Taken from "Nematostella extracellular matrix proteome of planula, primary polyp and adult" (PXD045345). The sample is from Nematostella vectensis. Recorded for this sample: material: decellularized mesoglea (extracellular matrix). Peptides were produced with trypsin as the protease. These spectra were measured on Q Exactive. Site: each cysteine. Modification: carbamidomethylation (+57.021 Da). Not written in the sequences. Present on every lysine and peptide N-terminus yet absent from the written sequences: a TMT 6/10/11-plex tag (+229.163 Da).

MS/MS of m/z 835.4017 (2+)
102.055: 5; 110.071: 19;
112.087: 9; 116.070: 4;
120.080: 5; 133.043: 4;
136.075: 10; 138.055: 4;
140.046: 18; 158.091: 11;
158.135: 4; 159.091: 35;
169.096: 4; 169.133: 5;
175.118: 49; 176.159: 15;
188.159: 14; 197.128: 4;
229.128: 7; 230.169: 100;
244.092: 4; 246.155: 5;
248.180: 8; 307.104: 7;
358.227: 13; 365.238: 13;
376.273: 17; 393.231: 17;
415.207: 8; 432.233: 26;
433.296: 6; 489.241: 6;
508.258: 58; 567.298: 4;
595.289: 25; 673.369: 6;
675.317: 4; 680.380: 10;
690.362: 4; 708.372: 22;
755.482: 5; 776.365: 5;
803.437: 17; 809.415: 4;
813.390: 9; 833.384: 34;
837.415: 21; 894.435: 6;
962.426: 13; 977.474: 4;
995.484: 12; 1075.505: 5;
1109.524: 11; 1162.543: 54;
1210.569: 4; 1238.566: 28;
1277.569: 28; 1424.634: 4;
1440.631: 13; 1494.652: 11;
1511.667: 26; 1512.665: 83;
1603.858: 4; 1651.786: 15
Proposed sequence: YDSIEGTNEWAR [99%]
Elemental formula: C70[13C]4H109N18[15N]O25; Theoretical neutral mass: 1668.7947 Da; Error: -3.5 ppm; Share of listed intensity explained: 66%; Neutral mass: 1668.789 Da
Assignments:
imm. E: 102.06
imm. R-NH3: 112.09
imm. Y: 136.08
y1-NH3: 158.09
imm. W: 159.09
y1: 175.12
y2-NH3: 229.13
intact tag: 230.17
NE internal: 244.09
y2: 246.16
a1: 365.24
b1: 393.23
y3-NH3: 415.21
y3: 432.23
b2: 508.26
a3: 567.30
b3: 595.29
y5: 675.32
a4: 680.38
b4-H2O: 690.36
b4: 708.37
y6: 776.37
a5: 809.42
y7: 833.38
b5: 837.42
b6: 894.44
y8: 962.43
b7-H2O: 977.47
b7: 995.48
y9: 1075.51
b8: 1109.52
y10: 1162.54
a9: 1210.57
b9: 1238.57
y11: 1277.57
b10: 1424.63